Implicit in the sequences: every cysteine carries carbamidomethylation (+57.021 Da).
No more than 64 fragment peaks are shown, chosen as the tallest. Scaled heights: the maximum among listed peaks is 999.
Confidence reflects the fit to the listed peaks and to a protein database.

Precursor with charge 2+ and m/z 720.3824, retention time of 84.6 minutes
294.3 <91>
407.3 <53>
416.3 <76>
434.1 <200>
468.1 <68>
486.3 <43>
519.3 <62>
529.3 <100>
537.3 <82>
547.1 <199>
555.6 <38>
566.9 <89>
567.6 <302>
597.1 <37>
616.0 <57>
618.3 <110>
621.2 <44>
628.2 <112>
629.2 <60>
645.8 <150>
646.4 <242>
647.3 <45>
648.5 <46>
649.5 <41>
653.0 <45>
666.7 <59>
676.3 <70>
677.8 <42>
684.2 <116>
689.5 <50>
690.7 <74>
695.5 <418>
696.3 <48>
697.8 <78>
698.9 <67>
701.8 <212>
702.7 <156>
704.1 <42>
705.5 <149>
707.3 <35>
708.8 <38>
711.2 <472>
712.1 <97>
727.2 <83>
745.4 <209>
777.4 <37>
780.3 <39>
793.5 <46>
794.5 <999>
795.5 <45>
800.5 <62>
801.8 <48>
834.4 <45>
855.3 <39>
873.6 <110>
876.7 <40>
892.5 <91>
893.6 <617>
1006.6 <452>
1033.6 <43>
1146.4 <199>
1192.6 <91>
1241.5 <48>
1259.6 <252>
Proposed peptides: {"CSWLVVQCLLR[Label:13C(6)]": 0.99}
Theoretical neutral mass: 1438.7520 Da | Error: -1.2 ppm | Share of listed intensity explained: 71% | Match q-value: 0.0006 | Source protein: Farnesyl pyrophosphate synthase (Fdps, Q920E5) | Protein's organism: Mus musculus | Observed mass: 1438.750 Da | Stretches of unproven order: C1-S2
Assignments: y2 = 294.3 | y3 = 407.3 | b3-H2O = 416.3 | b3 = 434.1 | a4 = 519.3 | b4-H2O = 529.3 | b4 = 547.1 | y4 = 567.6 | y9++ = 597.1 | a5 = 618.3 | b5-H2O = 628.2 | b5-H2O isotope = 629.2 | b5 = 646.4 | b5 isotope = 647.3 | y5 = 695.5 | p-H2O++ = 711.2 | b6-H2O = 727.2 | b6 = 745.4 | y6-NH3 = 777.4 | y6 = 794.5 | y6 isotope = 795.5 | b7-H2O = 855.3 | b7 = 873.6 | y7 = 893.6 | y8 = 1006.6 | b8 = 1033.6 | b9 = 1146.4 | y9 = 1192.6 | b10-H2O = 1241.5 | b10 = 1259.6

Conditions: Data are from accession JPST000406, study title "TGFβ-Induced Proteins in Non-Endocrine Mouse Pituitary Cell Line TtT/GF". The sample analysed here came from Mus musculus. Conditions of this sample: strain: TtT/GF; material: cultured cells; silac mix: vehicle (light) and SB431542 TGFβ receptor I inhibitor (heavy); fraction: fraction 13. Proteins were digested with trypsin. Tandem mass spectra were obtained on LTQ Orbitrap. Expect fragment mass errors of up to 0.5 m/z.